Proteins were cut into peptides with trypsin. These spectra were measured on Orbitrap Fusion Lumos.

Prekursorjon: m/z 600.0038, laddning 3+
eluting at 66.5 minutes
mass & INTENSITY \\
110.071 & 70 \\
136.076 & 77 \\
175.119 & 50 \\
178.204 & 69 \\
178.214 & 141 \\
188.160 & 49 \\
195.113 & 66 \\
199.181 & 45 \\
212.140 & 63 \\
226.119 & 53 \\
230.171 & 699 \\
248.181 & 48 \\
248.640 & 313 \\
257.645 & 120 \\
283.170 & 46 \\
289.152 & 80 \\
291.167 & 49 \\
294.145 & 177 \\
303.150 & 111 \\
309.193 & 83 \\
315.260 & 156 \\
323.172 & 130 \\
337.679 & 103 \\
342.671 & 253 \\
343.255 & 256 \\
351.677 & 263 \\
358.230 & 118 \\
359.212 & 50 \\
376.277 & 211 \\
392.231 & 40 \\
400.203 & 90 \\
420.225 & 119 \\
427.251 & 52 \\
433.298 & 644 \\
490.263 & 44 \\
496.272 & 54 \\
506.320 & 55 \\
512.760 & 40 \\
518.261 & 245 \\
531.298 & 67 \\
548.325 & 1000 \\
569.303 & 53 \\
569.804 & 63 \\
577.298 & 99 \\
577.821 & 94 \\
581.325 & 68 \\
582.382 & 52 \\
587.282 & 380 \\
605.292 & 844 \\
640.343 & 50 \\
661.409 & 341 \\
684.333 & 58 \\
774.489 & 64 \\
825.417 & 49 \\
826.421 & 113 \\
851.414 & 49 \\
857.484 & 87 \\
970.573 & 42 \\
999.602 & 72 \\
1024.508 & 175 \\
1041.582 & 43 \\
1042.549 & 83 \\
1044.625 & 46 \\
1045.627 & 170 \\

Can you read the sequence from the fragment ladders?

The neutral mass calculated from the precursor m/z 600.0038 and charge 3+ is 1796.990 Da.

y ions read from the C-terminal end; the starting point is water plus a proton (19.018):
y1 376.277: +357.259 = K(+229.16)
y2 433.298: +57.021 = G
y3 548.325: +115.027 = possibly D
y4 661.409: +113.084 = L/I
y5 774.489: +113.080 = L/I
y7 999.602: +225.113 = maybe P + Q; order not shown
Whole peptide (MH+) minus the last y ion: 798.39 = a gap that this step does not resolve

b-ion series, N-terminus onward, starting at 1.007 (a proton):
b1 358.230: +357.223 = Q with the terminal +229.16
b2 518.261: +160.031 = C(+57.02)
b3 605.292: +87.031 = S
b 1024.508: +419.216 = a gap that this step does not resolve

The complement of y 999.602 lies 194.11 from b 605.292: possibly P + P

These steps get as far as (+229.16)-QC(+57.02)S<gap 194.11><gap 225.113>LL<gap 115.027>GK(+229.16), leaving the gaps open. Any L could be I.

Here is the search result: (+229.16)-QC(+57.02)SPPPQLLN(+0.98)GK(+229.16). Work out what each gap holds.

PP weighs 194.106, for the gap of 194.11.
PQ weighs 225.111, for the gap of 225.113.
N(+0.98) weighs 115.027, for the gap of 115.027.
The whole peptide comes to 1796.986 Da, against 1796.990 measured.

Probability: 99%
Annotation: internal-PP = 195.113, internal-PQ = 226.119, tag ion = 230.171, internal-PPQ = 323.172, b1 = 358.230, y1 = 376.277, internal-PPPQ = 420.225, y2 = 433.298, a2 = 490.263, b2 = 518.261, y3-NH3 = 531.298, y3 = 548.325, a3 = 577.298, b3-H2O = 587.282, b3 = 605.292, y4 = 661.409, b4-H2O = 684.333, y5 = 774.489, y7 = 999.602, b7 = 1024.508